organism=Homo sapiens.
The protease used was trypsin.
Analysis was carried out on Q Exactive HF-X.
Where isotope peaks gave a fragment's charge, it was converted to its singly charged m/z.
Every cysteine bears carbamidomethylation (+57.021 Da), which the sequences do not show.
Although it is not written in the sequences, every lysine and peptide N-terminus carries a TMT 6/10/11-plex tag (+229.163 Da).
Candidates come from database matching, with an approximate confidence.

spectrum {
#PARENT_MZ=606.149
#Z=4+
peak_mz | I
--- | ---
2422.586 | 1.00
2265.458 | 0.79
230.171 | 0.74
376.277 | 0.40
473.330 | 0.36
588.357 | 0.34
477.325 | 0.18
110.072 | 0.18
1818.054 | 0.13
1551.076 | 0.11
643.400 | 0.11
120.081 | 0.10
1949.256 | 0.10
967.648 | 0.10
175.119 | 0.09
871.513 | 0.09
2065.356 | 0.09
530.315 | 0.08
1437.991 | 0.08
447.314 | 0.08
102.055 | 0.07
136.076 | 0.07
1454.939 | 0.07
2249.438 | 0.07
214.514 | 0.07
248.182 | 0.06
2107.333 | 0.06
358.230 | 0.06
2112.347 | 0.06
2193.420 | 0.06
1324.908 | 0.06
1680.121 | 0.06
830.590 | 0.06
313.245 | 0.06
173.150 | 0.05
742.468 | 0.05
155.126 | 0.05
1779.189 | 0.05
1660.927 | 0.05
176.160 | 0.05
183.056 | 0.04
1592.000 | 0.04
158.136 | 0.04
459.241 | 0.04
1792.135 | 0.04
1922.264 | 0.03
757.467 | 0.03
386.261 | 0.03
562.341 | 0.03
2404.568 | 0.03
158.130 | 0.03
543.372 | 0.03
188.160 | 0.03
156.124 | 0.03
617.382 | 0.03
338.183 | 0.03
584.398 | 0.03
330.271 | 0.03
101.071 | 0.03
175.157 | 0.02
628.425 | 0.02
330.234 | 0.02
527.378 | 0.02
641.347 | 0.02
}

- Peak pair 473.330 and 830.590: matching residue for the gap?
  Subtraction gives 357.260, which matches the residue mass of lysine (K) with a TMT 6/10/11-plex tag (357.258).

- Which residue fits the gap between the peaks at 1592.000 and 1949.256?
  A gap of 357.256 fits lysine (K) with a TMT 6/10/11-plex tag, residue mass 357.258.

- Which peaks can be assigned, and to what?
  intact tag at 230.171, y1 at 376.277, y2 at 473.330, imm(H) at 110.072, y7 at 1551.076, b4 at 643.400, b11 at 1949.256, y4 at 967.648, b6 at 871.513, b3 at 530.315, y6 at 1437.991, imm(E) at 102.055, b9 at 1454.939, b1 at 358.230, y5 at 1324.908, y8 at 1680.121, y3 at 830.590, b5 at 742.468, y9 at 1779.189, b10 at 1592.000, imm(Q) at 101.071, a1 at 330.234

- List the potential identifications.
  QTALVELLKHKPK (99%)

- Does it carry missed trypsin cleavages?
  1, C-terminal to K9.

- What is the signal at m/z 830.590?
  It is y3 at m/z 830.590: the last 3 residues (KPK), charge 1+.

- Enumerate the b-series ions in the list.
  b1, b3, b4, b5, b6, b9, b10 and b11.

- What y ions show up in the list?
  y1, y2, y3, y4, y5, y6, y7, y8 and y9.